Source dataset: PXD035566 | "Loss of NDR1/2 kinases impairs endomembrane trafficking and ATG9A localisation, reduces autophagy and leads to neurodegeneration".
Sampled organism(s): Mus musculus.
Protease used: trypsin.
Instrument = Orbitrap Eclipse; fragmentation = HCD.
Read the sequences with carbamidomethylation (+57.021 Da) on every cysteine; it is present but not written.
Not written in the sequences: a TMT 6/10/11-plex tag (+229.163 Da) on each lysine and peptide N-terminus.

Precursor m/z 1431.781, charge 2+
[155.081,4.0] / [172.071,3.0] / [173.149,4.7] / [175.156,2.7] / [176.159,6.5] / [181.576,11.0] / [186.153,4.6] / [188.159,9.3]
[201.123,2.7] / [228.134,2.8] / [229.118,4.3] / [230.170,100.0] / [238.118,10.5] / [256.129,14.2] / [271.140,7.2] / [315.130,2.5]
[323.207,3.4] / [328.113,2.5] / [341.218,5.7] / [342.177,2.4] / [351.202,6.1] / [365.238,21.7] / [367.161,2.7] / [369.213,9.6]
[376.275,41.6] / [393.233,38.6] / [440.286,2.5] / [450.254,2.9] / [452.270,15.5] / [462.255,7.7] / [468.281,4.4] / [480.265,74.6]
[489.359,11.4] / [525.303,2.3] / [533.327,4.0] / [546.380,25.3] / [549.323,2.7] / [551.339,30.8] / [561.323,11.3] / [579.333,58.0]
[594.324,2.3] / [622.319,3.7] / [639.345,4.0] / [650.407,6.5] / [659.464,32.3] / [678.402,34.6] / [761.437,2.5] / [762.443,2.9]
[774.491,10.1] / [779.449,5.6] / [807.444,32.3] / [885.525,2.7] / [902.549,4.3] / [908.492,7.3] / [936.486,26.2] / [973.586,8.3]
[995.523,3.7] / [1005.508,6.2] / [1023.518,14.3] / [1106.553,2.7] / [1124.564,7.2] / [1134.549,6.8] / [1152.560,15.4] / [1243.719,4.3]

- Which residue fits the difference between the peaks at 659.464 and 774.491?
  The match is aspartate (D): gap 115.027, residue mass 115.027.

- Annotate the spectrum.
  376.275 → y1+
489.359 → y2+
546.380 → y3+
659.464 → y4+
774.491 → y5+
902.549 → y6+
973.586 → y7+
1243.719 → y10+
393.233 → b1+
480.265 → b2+
579.333 → b3+
678.402 → b4+
807.444 → b5+
936.486 → b6+
1023.518 → b7+
1152.560 → b8+
885.525 → y6-NH3+
462.255 → b2-H2O+
561.323 → b3-H2O+
1005.508 → b7-H2O+
1134.549 → b8-H2O+
365.238 → a1+
452.270 → a2+
551.339 → a3+
650.407 → a4+
779.449 → a5+
908.492 → a6+
995.523 → a7+
1124.564 → a8+
155.081 → PG internal
172.071 → GN internal
201.123 → VE-CO internal
229.118 → VE internal
238.118 → PGT-H2O internal
256.129 → PGT internal
271.140 → VGN internal
315.130 → AQD internal
342.177 → GNVA internal
369.213 → PGTL internal
468.281 → PGTLV internal
525.303 → PGTLVG internal
230.170 → cleaved tag

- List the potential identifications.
  YSVVEESEPGTLVGNVAQDLGLK
ID confidence: 99%
Other possibilities: none